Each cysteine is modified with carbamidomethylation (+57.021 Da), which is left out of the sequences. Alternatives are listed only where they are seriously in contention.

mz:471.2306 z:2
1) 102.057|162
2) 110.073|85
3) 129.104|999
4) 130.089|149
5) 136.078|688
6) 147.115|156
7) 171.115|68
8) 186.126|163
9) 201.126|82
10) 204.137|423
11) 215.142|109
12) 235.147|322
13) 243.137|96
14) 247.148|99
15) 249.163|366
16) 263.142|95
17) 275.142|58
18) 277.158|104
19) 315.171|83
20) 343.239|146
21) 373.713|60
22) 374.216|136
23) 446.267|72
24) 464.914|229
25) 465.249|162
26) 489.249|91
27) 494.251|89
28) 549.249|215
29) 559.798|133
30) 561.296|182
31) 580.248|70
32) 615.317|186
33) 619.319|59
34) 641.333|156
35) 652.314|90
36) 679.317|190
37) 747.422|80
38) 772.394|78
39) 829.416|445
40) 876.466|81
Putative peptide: YVVEEM[Oxidation]R
ID confidence: fairly high
Other possibilities: -
Elemental formula: C40H64N10O14S
Calculated mass: 940.4324 Da
Precursor mass error: +15.1 ppm
Share of listed intensity explained: 19%
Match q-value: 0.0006
Measured neutral mass: 940.447 Da
Order not fixed by the main ion series: Y1-V2, E4-R7
Assignments:
1) 102.057|162 unknown
2) 110.073|85 unknown
3) 129.104|999 unknown
4) 130.089|149 unknown
5) 136.078|688 immonium Y
6) 147.115|156 unknown
7) 171.115|68 unknown
8) 186.126|163 unknown
9) 201.126|82 unknown
10) 204.137|423 unknown
11) 215.142|109 unknown
12) 235.147|322 a2
13) 243.137|96 unknown
14) 247.148|99 unknown
15) 249.163|366 unknown
16) 263.142|95 b2
17) 275.142|58 unknown
18) 277.158|104 unknown
19) 315.171|83 unknown
20) 343.239|146 unknown
21) 373.713|60 unknown
22) 374.216|136 unknown
23) 446.267|72 unknown
24) 464.914|229 unknown
25) 465.249|162 unknown
26) 489.249|91 unknown
27) 494.251|89 unknown
28) 549.249|215 unknown
29) 559.798|133 unknown
30) 561.296|182 unknown
31) 580.248|70 y4
32) 615.317|186 unknown
33) 619.319|59 unknown
34) 641.333|156 unknown
35) 652.314|90 unknown
36) 679.317|190 y5
37) 747.422|80 unknown
38) 772.394|78 unknown
39) 829.416|445 unknown
40) 876.466|81 unknown

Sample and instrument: Sample details: material: bacterial cells; medium: meat simulation medium; time: exponential growth phase. Proteins were cut into peptides with trypsin. Instrument and fragmentation method: Q Exactive HF-X, HCD.